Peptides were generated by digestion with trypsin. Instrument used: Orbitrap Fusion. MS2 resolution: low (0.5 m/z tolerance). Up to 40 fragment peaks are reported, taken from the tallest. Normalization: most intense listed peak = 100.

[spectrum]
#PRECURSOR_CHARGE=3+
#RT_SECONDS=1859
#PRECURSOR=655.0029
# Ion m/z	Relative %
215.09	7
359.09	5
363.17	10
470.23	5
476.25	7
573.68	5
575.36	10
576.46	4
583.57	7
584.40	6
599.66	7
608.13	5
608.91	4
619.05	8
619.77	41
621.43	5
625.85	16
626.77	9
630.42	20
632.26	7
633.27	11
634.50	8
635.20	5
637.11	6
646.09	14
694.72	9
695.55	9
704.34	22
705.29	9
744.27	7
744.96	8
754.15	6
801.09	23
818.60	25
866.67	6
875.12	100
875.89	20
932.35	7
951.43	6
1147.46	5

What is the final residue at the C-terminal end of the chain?
The residue is lysine (K).

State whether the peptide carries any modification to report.
No, nothing to report.

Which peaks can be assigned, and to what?
363.17 → y3 +DTK
476.25 → y4 +L
575.36 → y5 +V
704.34 → y6 +E
932.35 → y8 +DI
754.15 → y13++
818.60 → y14++ +E
875.12 → y15++ +L
215.09 → b2 +DV
573.68 → b10++
630.42 → b11++ +I
694.72 → b12++ +E
744.27 → b13++ +V
801.09 → b14++ +L
621.43 → b11-H2O++
576.46 → y5 isotope
705.29 → y6 isotope

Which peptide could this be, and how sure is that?
* DVLEKYPDADIEVLDTK | 99%

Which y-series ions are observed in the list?
y3, y4, y5, y6, y8, y13, y14 and y15.